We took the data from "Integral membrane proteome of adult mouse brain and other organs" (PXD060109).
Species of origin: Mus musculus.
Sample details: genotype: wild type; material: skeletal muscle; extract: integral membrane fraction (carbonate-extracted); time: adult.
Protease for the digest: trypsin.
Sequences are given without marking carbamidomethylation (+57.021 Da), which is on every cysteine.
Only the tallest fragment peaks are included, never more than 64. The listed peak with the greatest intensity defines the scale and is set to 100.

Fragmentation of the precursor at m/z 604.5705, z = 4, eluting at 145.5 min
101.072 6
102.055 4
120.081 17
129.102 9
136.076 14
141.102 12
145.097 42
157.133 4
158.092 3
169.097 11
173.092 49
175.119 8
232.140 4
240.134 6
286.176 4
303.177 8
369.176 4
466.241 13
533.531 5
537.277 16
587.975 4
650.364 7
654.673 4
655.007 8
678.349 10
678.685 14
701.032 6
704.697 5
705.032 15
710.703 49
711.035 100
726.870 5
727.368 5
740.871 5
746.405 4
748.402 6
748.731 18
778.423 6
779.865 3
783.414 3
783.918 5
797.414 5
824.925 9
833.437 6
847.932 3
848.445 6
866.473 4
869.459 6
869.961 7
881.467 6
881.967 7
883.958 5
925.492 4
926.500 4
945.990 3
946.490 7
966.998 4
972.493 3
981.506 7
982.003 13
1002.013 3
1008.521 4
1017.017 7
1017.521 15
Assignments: nothing assigned
Top candidate: not identified
Precursor neutral mass: 2414.253 Da